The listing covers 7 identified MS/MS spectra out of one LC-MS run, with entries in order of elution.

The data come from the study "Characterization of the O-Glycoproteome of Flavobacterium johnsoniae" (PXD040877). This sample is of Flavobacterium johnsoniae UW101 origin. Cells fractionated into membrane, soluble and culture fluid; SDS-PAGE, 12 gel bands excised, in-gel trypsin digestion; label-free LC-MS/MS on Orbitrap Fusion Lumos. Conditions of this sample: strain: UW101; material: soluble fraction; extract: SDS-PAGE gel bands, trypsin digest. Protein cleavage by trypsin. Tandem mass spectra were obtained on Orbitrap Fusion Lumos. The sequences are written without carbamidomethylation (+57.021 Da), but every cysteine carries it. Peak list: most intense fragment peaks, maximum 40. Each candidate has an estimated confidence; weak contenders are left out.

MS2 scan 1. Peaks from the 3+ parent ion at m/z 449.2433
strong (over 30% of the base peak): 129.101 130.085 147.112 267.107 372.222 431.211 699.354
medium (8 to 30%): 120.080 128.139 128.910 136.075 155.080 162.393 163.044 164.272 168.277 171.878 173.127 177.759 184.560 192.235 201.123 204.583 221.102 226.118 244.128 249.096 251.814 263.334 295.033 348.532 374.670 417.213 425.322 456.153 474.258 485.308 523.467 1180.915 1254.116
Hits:
* HESKEHILPGAK: 0.90
Assigned peaks: 147.112 y1; 372.222 y4; 485.308 y5; 267.107 b2; 374.670 b6++; 431.211 b7++; 129.101 y1-H2O; 130.085 y1-NH3; 201.123 y2-NH3; 249.096 b2-H2O; 226.118 int. PGA

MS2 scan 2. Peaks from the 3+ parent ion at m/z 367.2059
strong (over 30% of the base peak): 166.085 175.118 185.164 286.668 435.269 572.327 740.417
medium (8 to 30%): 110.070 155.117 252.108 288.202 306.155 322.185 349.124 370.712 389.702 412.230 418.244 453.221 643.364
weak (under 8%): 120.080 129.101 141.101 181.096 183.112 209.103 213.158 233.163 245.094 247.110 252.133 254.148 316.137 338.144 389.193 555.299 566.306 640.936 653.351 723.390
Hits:
* IVM(+15.99)PAHFLR: 0.99
Assigned peaks: 175.118 y1; 288.202 y2; 435.269 y3; 572.327 y4; 286.668 y4++; 643.364 y5; 322.185 y5++; 740.417 y6; 370.712 y6++; 213.158 b2; 418.244 y3-NH3; 555.299 y4-NH3; 723.390 y6-NH3; 185.164 a2; 209.103 int. AH; 245.094 int. M(+15.99)P; 247.110 int. VM(+15.99); 306.155 int. PAH; 453.221 int. PAHF; 566.306 int. PAHFL; 110.070 immonium H; 120.080 immonium F

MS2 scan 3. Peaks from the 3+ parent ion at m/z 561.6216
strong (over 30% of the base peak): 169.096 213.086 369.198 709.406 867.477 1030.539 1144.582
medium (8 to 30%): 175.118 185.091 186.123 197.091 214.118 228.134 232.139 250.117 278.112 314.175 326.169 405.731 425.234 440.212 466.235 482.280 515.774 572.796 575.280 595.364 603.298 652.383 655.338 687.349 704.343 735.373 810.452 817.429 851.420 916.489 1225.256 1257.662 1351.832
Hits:
* VNPDINYGTGGLLHGR: 0.99
Assigned peaks: 175.118 y1; 232.139 y2; 369.198 y3; 482.280 y4; 595.364 y5; 652.383 y6; 709.406 y7; 810.452 y8; 405.731 y8++; 867.477 y9; 1030.539 y10; 515.774 y10++; 1144.582 y11; 572.796 y11++; 1257.662 y12; 735.373 y14++; 214.118 b2; 425.234 y9-H2O++; 197.091 b2-NH3; 186.123 a2; 185.091 int. PD-CO; 213.086 int. PD; 228.134 int. IN; 250.117 int. NY-CO; 278.112 int. NY; 326.169 int. PDI; 440.212 int. NPDI

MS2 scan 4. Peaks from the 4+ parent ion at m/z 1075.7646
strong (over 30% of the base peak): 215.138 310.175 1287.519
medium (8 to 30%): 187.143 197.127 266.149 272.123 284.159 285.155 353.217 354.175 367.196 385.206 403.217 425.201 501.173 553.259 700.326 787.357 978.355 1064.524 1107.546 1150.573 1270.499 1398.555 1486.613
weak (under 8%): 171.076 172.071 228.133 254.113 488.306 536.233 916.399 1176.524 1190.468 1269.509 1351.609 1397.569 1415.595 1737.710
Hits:
* LTSTLNGISILNDKQHVDHYTLVNHAQPNCESFQDYK: 0.90
Assigned peaks: 310.175 y2; 425.201 y3; 553.259 y4; 700.326 y5; 787.357 y6; 916.399 y7; 1190.468 y9; 1287.519 y10; 1415.595 y11; 1486.613 y12; 1737.710 y14; 1351.609 y22++; 215.138 b2; 403.217 b4; 536.233 y4-NH3; 1269.509 y10-H2O; 1270.499 y10-NH3; 1397.569 y11-H2O; 1398.555 y11-NH3; 197.127 b2-H2O; 284.159 b3-H2O; 385.206 b4-H2O; 187.143 a2; 172.071 int. NG; 228.133 int. LN; 285.155 int. LNG; 501.173 int. PNCE

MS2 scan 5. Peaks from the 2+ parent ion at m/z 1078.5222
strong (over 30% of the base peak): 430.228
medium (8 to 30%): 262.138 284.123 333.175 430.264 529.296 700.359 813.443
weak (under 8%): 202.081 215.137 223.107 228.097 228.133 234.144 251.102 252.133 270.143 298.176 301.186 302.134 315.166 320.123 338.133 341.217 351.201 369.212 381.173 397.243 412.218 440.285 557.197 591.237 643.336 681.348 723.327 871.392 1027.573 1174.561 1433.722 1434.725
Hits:
* ASSYSNLYENTLIGNVPADK: 0.90
Assigned peaks: 262.138 y2; 333.175 y3; 430.228 y4; 529.296 y5; 643.336 y6; 700.359 y7; 813.443 y8; 1027.573 y10; 1433.722 y13; 723.327 b7; 315.166 y3-H2O; 412.218 y4-H2O; 228.097 b3-H2O; 202.081 int. SN; 215.137 int. TL; 223.107 int. SY-CO; 228.133 int. NL; 251.102 int. SY; 284.123 int. PAD; 320.123 int. SSY-H2O; 338.133 int. SSY; 1434.725 y13 M+1

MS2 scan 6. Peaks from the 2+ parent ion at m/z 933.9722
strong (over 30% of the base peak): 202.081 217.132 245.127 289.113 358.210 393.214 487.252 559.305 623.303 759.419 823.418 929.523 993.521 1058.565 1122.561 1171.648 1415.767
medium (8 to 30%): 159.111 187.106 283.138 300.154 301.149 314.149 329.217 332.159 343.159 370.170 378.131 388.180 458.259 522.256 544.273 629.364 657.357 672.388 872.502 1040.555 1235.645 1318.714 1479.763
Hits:
* VSNSPFLEGISITEM(+15.99)VK: 0.99
Assigned peaks: 393.214 y3; 522.256 y4; 623.303 y5; 823.418 y7; 993.521 y9; 1122.561 y10; 1235.645 y11; 1479.763 y13; 187.106 b2; 301.149 b3; 388.180 b4; 329.217 y3-CH4SO; 458.259 y4-CH4SO; 559.305 y5-CH4SO; 672.388 y6-CH4SO; 759.419 y7-CH4SO; 872.502 y8-CH4SO; 929.523 y9-CH4SO; 1058.565 y10-CH4SO; 1171.648 y11-CH4SO; 1318.714 y12-CH4SO; 1415.767 y13-CH4SO; 283.138 b3-H2O; 370.170 b4-H2O; 159.111 a2; 289.113 int. SNS; 300.154 int. LEG; 314.149 int. SPF-H2O; 332.159 int. SPF; 358.210 int. PFL; 378.131 int. TEM(+15.99); 487.252 int. PFLE; 544.273 int. PFLEG; 657.357 int. PFLEGI

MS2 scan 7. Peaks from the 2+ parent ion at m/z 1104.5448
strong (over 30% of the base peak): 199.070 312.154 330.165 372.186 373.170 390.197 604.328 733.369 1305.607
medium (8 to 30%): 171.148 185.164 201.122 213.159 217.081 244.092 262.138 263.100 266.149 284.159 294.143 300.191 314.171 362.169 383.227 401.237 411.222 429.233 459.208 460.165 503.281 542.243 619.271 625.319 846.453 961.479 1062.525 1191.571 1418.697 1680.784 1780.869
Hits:
* ESLVVDFINETDLETIQDK: 0.99
Assigned peaks: 262.138 y2; 390.197 y3; 503.281 y4; 604.328 y5; 733.369 y6; 846.453 y7; 961.479 y8; 1062.525 y9; 1191.571 y10; 1305.607 y11; 1418.697 y12; 1680.784 y14; 217.081 b2; 330.165 b3; 429.233 b4; 372.186 y3-H2O; 373.170 y3-NH3; 199.070 b2-H2O; 312.154 b3-H2O; 411.222 b4-H2O; 625.319 b6-H2O; 401.237 a4; 185.164 int. LV-CO; 201.122 int. SL; 213.159 int. LV; 244.092 int. NE; 263.100 int. DF; 300.191 int. SLV; 314.171 int. VVD; 362.169 int. VDF; 459.208 int. ETDL; 460.165 int. NETD